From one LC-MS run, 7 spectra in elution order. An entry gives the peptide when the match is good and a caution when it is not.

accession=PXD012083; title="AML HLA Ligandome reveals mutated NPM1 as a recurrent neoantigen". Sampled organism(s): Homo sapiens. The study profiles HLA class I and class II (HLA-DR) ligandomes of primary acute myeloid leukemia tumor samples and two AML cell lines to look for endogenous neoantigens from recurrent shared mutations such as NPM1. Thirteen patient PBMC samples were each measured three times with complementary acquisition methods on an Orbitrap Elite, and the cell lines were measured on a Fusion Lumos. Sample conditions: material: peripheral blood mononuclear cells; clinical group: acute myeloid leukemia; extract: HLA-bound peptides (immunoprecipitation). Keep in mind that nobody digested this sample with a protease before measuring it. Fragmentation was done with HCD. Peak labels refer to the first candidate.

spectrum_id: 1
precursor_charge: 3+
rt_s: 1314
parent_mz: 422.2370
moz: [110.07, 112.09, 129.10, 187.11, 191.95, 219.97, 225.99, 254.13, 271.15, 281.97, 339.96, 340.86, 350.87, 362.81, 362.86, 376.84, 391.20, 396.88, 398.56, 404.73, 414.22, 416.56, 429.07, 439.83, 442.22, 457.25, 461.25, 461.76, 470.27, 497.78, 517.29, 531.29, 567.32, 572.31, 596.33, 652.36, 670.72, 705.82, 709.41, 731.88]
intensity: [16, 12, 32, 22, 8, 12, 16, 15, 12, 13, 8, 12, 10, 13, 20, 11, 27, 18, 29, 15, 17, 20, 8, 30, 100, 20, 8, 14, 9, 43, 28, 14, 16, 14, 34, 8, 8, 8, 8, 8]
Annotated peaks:
187.11: y2
457.25: y4
497.78: y10 2+
271.15: b2
442.22: b5
652.36: b7
404.73: b8 2+
461.76: b9 2+
596.33: y5-NH3
709.41: y6-NH3
567.32: y11-NH3 2+
254.13: b2-NH3
531.29: b10-NH3 2+
414.22: a5
416.56: p-NH3 3+
112.09: Imm-R-NH3
Peptide: NRGGGPIRNRPA (good)
Share of listed intensity explained: 50%; Organism: Homo sapiens

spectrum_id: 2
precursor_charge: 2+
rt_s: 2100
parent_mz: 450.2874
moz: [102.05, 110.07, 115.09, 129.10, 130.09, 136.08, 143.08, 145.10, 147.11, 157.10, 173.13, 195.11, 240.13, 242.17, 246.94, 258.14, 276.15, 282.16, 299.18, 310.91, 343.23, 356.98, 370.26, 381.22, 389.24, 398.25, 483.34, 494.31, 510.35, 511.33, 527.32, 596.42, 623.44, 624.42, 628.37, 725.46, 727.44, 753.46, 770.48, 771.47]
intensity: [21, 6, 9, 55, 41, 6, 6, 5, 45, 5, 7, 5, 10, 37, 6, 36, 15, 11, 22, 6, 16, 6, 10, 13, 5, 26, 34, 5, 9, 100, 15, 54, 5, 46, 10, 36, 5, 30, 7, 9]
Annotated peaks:
147.11: y1
276.15: y2
389.24: y3
143.08: b2
299.18: b3
398.25: b4
511.33: b5
624.42: b6
753.46: b7
129.10: y1-H2O
130.09: y1-NH3
258.14: y2-H2O
282.16: b3-NH3
381.22: b4-NH3
494.31: b5-NH3
115.09: a2
370.26: a4
483.34: a5
596.42: a6
725.46: a7
102.05: Imm-E
Peptide: AARVIIEK (good)
Share of listed intensity explained: 78%; Organism: Homo sapiens

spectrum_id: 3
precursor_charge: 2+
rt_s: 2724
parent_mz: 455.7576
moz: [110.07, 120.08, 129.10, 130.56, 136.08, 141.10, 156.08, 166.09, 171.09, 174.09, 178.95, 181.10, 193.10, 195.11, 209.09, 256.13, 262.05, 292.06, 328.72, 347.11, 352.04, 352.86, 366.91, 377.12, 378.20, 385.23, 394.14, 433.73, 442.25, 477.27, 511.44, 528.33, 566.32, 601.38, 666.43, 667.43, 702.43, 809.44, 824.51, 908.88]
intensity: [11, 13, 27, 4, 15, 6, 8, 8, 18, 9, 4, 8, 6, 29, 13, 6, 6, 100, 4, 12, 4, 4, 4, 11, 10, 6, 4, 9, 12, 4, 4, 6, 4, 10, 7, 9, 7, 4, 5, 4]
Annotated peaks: nothing assigned
Peptide: unassigned

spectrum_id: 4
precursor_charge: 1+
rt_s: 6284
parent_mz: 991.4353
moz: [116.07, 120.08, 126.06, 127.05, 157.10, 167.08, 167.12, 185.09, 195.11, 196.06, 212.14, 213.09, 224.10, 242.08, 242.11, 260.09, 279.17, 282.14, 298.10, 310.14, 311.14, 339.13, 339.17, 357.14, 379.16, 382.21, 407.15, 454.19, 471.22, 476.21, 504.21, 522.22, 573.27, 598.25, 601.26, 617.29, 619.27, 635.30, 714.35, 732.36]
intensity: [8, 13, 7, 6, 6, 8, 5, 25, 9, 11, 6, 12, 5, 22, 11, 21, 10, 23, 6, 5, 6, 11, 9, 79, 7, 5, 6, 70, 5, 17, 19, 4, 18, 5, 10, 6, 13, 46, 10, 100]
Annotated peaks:
635.30: y6
185.09: b2
242.11: b3
357.14: b4
454.19: b5
601.26: b6
714.35: b7
260.09: y3-H2O
617.29: y6-H2O
157.10: a2
573.27: a6
213.09: internal DP
120.08: Imm-F
Peptide: PSGDPFLDGS (good)
Share of listed intensity explained: 49%

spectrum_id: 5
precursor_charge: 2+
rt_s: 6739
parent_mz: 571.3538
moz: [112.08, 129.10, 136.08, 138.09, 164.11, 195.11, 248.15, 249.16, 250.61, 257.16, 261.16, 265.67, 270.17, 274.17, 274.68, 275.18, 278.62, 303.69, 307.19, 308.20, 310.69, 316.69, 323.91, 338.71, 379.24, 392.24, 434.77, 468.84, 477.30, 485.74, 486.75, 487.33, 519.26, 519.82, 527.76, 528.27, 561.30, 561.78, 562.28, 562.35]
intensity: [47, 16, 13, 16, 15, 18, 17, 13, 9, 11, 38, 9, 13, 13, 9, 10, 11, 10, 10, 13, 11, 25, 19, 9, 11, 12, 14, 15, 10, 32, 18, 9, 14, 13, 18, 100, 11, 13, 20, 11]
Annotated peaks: nothing assigned
Peptide: no reliable match

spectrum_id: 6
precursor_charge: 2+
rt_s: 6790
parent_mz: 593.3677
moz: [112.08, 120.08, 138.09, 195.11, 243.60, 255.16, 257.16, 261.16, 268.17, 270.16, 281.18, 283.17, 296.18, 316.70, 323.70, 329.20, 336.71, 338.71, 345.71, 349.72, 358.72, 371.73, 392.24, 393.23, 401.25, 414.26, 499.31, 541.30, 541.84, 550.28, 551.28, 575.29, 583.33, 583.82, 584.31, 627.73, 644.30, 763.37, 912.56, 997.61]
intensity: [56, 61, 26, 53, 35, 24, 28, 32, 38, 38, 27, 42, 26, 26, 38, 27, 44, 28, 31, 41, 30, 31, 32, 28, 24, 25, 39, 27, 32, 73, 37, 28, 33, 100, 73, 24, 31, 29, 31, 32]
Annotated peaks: nothing assigned
Peptide: not identified

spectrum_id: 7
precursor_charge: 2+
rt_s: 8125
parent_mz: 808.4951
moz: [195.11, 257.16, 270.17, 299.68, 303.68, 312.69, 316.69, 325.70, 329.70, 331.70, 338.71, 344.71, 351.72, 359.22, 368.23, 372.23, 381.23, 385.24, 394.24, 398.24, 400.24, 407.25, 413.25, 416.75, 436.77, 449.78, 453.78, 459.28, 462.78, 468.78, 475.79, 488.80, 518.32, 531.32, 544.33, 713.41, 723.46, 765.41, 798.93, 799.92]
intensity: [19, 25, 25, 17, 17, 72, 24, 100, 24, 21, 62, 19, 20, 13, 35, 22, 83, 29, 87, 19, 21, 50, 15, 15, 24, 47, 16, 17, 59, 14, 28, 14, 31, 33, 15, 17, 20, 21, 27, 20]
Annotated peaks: nothing assigned
Peptide: unassigned